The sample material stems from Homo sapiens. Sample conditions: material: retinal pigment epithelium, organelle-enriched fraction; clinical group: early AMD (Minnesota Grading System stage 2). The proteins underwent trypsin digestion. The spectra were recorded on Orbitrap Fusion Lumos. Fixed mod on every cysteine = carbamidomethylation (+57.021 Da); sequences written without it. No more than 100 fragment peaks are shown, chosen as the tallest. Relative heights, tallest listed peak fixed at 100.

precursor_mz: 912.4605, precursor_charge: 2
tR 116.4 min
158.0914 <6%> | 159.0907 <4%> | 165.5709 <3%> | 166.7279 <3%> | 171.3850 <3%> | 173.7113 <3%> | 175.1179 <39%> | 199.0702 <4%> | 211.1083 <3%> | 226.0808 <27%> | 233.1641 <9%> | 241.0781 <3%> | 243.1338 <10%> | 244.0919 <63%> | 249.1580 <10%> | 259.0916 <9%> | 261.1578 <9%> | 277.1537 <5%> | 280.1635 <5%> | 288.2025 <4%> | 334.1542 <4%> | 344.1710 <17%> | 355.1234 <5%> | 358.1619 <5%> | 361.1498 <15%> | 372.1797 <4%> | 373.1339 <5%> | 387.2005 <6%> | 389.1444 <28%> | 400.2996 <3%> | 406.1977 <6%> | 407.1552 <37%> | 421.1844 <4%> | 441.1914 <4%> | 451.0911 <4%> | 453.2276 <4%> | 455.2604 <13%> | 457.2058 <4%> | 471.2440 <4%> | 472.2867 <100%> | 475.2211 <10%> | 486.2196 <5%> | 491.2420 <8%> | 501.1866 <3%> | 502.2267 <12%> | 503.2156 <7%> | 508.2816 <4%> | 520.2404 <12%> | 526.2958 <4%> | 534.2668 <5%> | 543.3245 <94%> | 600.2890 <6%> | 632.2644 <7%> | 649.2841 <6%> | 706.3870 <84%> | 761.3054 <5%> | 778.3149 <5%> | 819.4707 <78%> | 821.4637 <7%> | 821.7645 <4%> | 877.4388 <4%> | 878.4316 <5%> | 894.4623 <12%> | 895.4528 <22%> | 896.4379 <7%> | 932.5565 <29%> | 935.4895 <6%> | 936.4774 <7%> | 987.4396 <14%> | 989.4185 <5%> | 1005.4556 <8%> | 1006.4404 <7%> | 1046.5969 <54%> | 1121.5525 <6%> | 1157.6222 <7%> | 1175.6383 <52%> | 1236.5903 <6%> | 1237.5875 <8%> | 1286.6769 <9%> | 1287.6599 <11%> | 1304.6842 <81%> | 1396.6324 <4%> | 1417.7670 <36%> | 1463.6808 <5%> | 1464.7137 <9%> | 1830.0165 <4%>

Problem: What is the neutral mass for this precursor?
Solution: Neutral mass: 1822.906 Da; formula: (m/z − 1.00728) × 2.

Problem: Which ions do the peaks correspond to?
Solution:
m/z 158.0914: y1-NH3+
m/z 175.1179: y1+
m/z 226.0808: b2-H2O+
m/z 243.1338: int. LE
m/z 244.0919: b2+
m/z 249.1580: int. YL-CO
m/z 259.0916: int. EE
m/z 277.1537: int. YL
m/z 288.2025: y2+
m/z 355.1234: int. EEN-H2O
m/z 373.1339: int. EEN
m/z 389.1444: b3-H2O+
m/z 406.1977: int. YLE
m/z 407.1552: b3+
m/z 455.2604: y4-NH3+
m/z 472.2867: y4+
m/z 486.2196: int. LEEN
m/z 502.2267: b4-H2O+
m/z 503.2156: b4-NH3+
m/z 520.2404: b4+
m/z 526.2958: y5-NH3+
m/z 543.3245: y5+
m/z 649.2841: b5+
m/z 706.3870: y6+
m/z 819.4707: y7+
m/z 932.5565: y8+
m/z 987.4396: b8-H2O+
m/z 1005.4556: b8+
m/z 1046.5969: y9+
m/z 1157.6222: y10-H2O+
m/z 1175.6383: y10+
m/z 1286.6769: y11-H2O+
m/z 1287.6599: y11-NH3+
m/z 1304.6842: y11+
m/z 1417.7670: y12+

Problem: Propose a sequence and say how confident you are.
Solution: ENYLEENLLYAPSLR (very high, 99%)

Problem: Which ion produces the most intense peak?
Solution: mz=472.2867; ion=y4+; description=the last 4 residues (PSLR), charge 1+

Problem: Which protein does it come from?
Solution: ATP-dependent RNA helicase DHX30 (DHX30, Q7L2E3), residues 959 to 973.